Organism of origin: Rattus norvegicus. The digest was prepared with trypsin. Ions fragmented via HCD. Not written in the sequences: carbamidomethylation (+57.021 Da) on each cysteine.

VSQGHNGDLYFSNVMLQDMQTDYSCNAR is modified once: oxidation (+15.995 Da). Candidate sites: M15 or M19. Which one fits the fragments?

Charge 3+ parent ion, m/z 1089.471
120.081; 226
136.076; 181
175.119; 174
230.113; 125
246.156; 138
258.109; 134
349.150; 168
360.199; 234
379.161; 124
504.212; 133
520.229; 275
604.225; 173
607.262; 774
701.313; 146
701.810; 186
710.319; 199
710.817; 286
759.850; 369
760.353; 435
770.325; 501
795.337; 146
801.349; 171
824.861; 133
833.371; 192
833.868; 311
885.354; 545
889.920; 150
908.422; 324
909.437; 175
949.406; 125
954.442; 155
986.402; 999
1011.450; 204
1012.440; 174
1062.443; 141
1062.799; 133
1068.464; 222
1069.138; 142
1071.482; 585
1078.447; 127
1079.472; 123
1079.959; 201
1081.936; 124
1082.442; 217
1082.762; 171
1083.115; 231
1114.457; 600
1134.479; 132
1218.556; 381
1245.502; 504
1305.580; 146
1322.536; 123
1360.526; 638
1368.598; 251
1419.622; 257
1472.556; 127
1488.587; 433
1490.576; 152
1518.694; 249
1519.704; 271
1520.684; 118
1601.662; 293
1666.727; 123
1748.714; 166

Modification site M15, peptide VSQGHNGDLYFSNVM(+15.99)LQDMQTDYSCNAR. The ions y10 at 1245.502, y11 at 1360.526 and y12 at 1488.587 fit M15 and not M19.

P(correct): 99%
Annotated peaks: 120.081: imm(F), 136.076: imm(Y), 175.119: y1, 230.113: QT internal, 246.156: y2, 349.150: FSN internal, 360.199: y3, 504.212: M(+15.99)LQD internal, 520.229: y4, 607.262: y5, 701.313: b13-H2O^2+, 701.810: b13-NH3^2+, 710.319: b13^2+, 710.817: b13^2+ 13C, 759.850: b14^2+, 760.353: b14^2+ 13C, 770.325: y6, 795.337: b8, 824.861: b15-NH3^2+, 833.371: b15^2+, 833.868: b15^2+ 13C, 885.354: y7, 889.920: b16^2+, 908.422: b9, 986.402: y8, 1011.450: b18^2+, 1068.464: b19-NH3^2+, 1071.482: b10, 1114.457: y9, 1218.556: b11, 1245.502: y10, 1305.580: b12, 1360.526: y11, 1419.622: b13, 1488.587: y12, 1518.694: b14, 1519.704: b14 13C, 1601.662: y13, 1748.714: y14